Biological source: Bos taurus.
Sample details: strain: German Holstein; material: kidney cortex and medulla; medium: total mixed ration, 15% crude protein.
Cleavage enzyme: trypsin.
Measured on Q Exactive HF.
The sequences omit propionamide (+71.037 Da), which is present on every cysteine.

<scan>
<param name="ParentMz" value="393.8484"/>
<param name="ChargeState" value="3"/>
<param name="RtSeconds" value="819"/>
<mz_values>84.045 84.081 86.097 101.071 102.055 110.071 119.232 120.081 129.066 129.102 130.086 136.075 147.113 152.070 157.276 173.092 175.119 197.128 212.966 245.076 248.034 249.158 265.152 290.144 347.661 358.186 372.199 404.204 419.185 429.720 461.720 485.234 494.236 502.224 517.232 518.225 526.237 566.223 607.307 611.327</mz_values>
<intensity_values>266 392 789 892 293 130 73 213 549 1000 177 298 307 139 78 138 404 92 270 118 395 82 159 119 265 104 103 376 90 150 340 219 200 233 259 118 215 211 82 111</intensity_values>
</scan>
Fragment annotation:
ion	m/z
y1 +R	175.119
y2 +D	290.144
y3 +E	419.185
y4 +M[Oxidation]	566.223
y5(2+) +K	347.661
y6(2+) +L	404.204
y7(2+) +D	461.720
y8(2+) +E	526.237
b2 +GA	129.066
y4-CH4SO	502.224
y7-CH4SO(2+)	429.720
y8-CH4SO(2+)	494.236
y8-H2O(2+)	517.232
a2	101.071
internal ED	245.076
immonium E-H2O	84.045
immonium K-NH3	84.081
immonium L/I	86.097
immonium E	102.055
Ranked matches:
1) GAEDLKM[Oxidation]EDR: 99%
Modified residues: oxidation on M7; Formula: C46H78N14O20S; Calculated monoisotopic mass: 1178.5238 Da; Precursor error: -0.3 ppm; Matched intensity: 59%; Bonds covered: 8 of 9; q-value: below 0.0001; Neutral mass: 1178.523 Da